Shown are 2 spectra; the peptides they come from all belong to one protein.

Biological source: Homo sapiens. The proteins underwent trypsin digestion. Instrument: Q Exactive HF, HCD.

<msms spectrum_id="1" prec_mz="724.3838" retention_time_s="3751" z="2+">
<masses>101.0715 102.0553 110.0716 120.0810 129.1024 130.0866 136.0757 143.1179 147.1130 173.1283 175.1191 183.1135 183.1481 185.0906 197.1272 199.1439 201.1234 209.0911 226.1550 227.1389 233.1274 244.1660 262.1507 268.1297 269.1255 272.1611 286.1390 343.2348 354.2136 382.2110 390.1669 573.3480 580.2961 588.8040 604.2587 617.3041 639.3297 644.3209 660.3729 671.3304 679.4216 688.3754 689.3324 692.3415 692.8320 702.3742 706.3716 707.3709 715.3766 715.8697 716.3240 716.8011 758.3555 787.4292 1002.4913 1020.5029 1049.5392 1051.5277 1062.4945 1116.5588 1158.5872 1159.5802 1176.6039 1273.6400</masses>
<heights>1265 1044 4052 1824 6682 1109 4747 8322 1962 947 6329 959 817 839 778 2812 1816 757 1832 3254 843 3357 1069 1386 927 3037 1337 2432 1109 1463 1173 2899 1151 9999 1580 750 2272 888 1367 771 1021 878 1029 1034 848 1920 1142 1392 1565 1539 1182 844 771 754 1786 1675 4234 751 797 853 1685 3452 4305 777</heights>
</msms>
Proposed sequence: [Carbamidomethyl]-LTPYEVDELRR, 85%
Fragment annotation: 102.0553 [E immonium]; 136.0757 [Y immonium]; 143.1179 [a1]; 175.1191 [y1]; 244.1660 [a2]; 272.1611 [b2]; 390.1669 [int(PYE)]; 573.3480 [y4]; 580.2961 [y9-NH3^2]; 588.8040 [y9^2]; 604.2587 [int(PYEVD)]; 639.3297 [y10^2]; 688.3754 [y5]; 715.3766 [prec-H2O^2]; 715.8697 [prec-NH3^2]; 1158.5872 [y9-H2O]; 1159.5802 [y9-NH3]; 1176.6039 [y9]; 1273.6400 [b10]

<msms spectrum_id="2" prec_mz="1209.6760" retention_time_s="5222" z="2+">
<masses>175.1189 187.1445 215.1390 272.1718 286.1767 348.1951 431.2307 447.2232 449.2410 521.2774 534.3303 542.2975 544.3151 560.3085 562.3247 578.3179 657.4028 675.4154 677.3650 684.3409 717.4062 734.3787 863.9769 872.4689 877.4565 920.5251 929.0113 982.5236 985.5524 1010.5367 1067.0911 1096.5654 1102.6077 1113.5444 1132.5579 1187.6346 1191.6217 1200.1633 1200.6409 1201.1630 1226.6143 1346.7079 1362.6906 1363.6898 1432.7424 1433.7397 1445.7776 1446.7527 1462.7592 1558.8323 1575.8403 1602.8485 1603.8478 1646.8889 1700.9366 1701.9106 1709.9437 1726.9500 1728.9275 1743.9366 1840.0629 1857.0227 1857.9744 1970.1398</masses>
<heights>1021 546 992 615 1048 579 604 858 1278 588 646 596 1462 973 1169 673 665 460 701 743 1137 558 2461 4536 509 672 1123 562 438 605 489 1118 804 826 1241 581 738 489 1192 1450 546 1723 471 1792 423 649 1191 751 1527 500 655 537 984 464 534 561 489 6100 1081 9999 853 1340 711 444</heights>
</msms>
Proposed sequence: TLAYLLPAIVHINHQPYLERG, 99%
Fragment annotation: 187.1445 [a2]; 215.1390 [b2]; 286.1767 [b3]; 348.1951 [int(LAY)]; 431.2307 [b4-H2O]; 449.2410 [b4]; 534.3303 [a5]; 544.3151 [b5-H2O]; 562.3247 [b5]; 657.4028 [b6-H2O]; 675.4154 [b6]; 734.3787 [y6]; 872.4689 [y15^2]; 929.0113 [y16^2]; 985.5524 [y17^2]; 1067.0911 [y18^2]; 1102.6077 [y19^2]; 1113.5444 [y9]; 1201.1630 [prec-NH3^2]; 1363.6898 [y11]; 1462.7592 [y12]; 1558.8323 [y13-NH3]; 1575.8403 [y13]; 1646.8889 [y14]; 1743.9366 [y15]; 1857.0227 [y16]

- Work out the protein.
  Probable ATP-dependent RNA helicase DDX17 (DDX17, Q92841).

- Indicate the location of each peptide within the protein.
  LTPYEVDELRR (144-154), TLAYLLPAIVHINHQPYLERG (222-242).

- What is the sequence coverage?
  32 of its 729 residues (4%).